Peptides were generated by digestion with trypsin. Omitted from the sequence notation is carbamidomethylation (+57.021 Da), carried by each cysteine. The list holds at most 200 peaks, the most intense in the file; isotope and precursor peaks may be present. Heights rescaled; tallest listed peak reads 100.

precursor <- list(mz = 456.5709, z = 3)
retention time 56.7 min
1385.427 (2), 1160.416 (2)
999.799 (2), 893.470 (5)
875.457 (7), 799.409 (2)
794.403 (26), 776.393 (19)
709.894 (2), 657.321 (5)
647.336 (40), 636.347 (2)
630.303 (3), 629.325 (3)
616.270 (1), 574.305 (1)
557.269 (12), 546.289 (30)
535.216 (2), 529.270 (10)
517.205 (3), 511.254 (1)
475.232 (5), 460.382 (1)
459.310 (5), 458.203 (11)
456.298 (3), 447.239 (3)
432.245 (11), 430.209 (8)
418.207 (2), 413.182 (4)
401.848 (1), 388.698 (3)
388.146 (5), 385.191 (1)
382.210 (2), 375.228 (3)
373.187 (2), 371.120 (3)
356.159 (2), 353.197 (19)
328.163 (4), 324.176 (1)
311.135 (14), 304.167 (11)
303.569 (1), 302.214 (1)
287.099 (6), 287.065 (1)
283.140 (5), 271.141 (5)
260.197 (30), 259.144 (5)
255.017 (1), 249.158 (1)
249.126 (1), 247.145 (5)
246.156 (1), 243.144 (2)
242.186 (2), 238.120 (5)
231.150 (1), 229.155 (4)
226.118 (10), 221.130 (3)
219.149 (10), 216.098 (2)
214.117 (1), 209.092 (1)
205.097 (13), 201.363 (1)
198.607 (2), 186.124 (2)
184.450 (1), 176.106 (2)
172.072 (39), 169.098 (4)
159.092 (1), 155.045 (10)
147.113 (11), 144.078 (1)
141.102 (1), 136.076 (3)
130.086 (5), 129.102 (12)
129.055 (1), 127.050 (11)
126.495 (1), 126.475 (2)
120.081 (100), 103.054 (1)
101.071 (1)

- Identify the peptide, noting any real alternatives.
  GNVGFVFTNGDLK
Conf.: confident, 99%

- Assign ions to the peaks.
  120.081 → F immonium
129.102 → y1-H2O
130.086 → y1-NH3
144.078 → a2
147.113 → y1
155.045 → b2-NH3
172.072 → b2
186.124 → int NV-CO
205.097 → int GF
214.117 → int NV
216.098 → int TN
219.149 → int FV-CO
242.186 → y2-H2O
243.144 → a3
247.145 → int FV
260.197 → y2
271.141 → b3
287.099 → int NGD
304.167 → int VGF
311.135 → b4-NH3
324.176 → y6(2+)
328.163 → b4
375.228 → y3
388.146 → int TNGD
388.698 → y7-H2O(2+)
418.207 → int NVGF
432.245 → y4
447.239 → y8(2+)
458.203 → b5-NH3
475.232 → b5
529.270 → y5-NH3
546.289 → y5
557.269 → b6-NH3
574.305 → b6
629.325 → y6-H2O
630.303 → y6-NH3
647.336 → y6
776.393 → y7-H2O
794.403 → y7
875.457 → y8-H2O
893.470 → y8

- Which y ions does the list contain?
  y1, y2, y3, y4, y5, y6, y7 and y8.